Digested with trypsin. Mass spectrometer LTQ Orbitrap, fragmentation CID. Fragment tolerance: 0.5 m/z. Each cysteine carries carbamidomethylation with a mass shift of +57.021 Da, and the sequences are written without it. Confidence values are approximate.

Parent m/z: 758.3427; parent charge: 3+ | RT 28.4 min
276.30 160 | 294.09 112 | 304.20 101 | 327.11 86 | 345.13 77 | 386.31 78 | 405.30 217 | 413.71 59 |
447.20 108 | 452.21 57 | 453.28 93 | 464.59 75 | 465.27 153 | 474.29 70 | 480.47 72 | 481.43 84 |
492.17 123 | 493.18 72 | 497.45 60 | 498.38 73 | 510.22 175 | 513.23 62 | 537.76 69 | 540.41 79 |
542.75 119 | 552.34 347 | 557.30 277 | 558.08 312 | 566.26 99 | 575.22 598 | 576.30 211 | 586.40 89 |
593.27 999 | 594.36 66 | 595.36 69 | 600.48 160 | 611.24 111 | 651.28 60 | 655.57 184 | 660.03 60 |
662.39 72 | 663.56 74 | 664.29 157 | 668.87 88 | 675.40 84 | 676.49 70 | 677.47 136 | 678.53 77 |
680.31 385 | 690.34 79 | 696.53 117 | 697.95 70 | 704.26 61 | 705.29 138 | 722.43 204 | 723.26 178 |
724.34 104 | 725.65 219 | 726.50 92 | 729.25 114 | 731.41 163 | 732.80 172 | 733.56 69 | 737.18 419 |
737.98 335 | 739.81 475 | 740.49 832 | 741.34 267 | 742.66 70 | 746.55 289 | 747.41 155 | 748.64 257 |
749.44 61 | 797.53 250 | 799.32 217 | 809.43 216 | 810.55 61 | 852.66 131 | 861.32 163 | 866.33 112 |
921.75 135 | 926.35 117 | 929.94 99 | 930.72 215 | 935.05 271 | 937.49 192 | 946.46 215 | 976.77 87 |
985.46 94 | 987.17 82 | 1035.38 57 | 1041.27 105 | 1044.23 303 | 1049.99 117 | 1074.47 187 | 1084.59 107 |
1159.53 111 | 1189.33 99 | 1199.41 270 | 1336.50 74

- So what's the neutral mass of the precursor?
  It comes to 2272.006 Da, via (m/z − 1.00728) × 3.

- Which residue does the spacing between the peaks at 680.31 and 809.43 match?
  gap=129.12; residue=glutamate (E); residue mass=129.04

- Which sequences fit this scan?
  GENLKEQFQDM[Oxidation]QEQFTER
Reliability: confident
Not ruled out: -

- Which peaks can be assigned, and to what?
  {"y_2": 304.20, "y_3": 405.30, "b_9++": 537.76, "y_8++": 542.75, "y_4": 552.34, "b_10-H2O++": 586.40, "b_10++": 595.36, "y_9++": 600.48, "y_5-H2O": 662.39, "y_10++": 664.29, "b_11++": 668.87, "y_5": 680.31, "y_16+++": 696.53, "b_12++": 732.80, "y_17+++": 739.81, "b_13++": 797.53, "b_7": 799.32, "y_6": 809.43, "y_6 M+1": 810.55, "b_14++": 861.32, "y_13++": 866.33, "y_14++": 930.72, "b_15++": 935.05, "y_7": 937.49, "b_8": 946.46, "b_16++": 985.46, "y_15++": 987.17, "y_16++": 1044.23, "b_17++": 1049.99, "b_9": 1074.47, "y_8": 1084.59, "y_9": 1199.41, "b_11": 1336.50}

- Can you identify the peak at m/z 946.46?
  m/z 946.46 is identified as b_8, representing the first 8 residues (GENLKEQF), charge 1+.

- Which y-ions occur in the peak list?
  y2, y3, y4, y5, y6, y7, y8, y9, y10, y13, y14, y15, y16 and y17.